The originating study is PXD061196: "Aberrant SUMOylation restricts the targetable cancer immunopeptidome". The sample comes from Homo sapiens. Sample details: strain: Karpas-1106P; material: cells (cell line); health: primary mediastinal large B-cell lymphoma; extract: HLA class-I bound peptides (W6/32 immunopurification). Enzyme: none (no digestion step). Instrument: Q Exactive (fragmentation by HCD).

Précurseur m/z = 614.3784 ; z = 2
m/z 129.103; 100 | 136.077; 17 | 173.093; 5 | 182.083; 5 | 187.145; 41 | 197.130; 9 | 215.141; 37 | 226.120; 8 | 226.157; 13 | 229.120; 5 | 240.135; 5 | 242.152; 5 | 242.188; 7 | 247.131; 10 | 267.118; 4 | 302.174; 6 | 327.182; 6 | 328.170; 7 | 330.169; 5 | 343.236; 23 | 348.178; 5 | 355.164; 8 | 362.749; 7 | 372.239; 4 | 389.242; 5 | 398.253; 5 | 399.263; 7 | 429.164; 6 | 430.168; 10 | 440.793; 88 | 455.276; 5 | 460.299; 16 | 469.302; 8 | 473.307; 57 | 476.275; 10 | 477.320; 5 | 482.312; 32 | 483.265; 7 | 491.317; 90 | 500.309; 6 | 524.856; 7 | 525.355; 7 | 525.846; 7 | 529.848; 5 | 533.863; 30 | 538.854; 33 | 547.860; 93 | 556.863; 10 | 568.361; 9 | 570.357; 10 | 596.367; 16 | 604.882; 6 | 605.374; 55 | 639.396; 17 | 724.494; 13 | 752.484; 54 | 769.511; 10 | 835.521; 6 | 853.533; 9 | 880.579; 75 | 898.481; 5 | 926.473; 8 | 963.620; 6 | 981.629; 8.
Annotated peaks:
247.131: y2
348.178: y3
476.275: y4
327.182: b3
455.276: b4
568.361: b5
639.396: b6
752.484: b7
880.579: b8
440.793: b8++
981.629: b9
491.317: b9++
547.860: b10++
229.120: y2-H2O
330.169: y3-H2O
963.620: b9-H2O
482.312: b9-H2O++
538.854: b10-H2O++
605.374: parent-H2O++
187.145: TI-CO internal
197.130: TI-H2O internal
215.141: TI internal
242.188: KL internal
343.236: LKT internal
Interpretation: (ac)-AGRKLALKTID
Assignment confidence: 0.99
Modified residues: acetylation on the N-terminus
Formula: C54H98N16O16
Calculated monoisotopic mass: 1226.7347 Da
Precursor mass error: +6.2 ppm
Protein: ATP synthase peripheral stalk subunit d, mitochondrial (ATP5PD, O75947)
Organism: Homo sapiens
Measured neutral mass: 1226.742 Da